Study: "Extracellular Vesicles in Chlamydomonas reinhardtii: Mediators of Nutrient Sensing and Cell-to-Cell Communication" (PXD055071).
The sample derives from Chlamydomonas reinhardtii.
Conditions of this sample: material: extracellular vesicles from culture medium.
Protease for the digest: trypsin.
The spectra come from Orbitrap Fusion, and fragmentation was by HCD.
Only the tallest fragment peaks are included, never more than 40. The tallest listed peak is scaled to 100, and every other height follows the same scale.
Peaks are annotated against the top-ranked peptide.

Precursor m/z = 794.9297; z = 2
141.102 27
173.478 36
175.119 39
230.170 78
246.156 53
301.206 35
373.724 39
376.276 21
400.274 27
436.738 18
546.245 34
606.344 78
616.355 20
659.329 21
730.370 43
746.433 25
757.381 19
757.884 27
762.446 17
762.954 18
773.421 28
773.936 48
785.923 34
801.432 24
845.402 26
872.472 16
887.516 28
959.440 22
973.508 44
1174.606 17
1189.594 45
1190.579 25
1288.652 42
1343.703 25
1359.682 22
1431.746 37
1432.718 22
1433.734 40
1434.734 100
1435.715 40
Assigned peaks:
y1+	175.119
y2+	246.156
y10+	973.508
y12+	1189.594
y13+	1288.652
b1+	301.206
b2+	400.274
b4+	616.355
b6+	801.432
b7+	872.472
b12+	1343.703
precursor-H2O++	785.923
whole tag	230.170
Assignment: [+229.1629]-AVSEGQAASALEAR
Certainty: 0.99
Modified residues: a TMT 6/10/11-plex tag on the N-terminus | Formula: C63[13C]4H114N19[15N]O24 | Mass error: +1.8 ppm | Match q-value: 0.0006 | Protein's organism: Chlamydomonas reinhardtii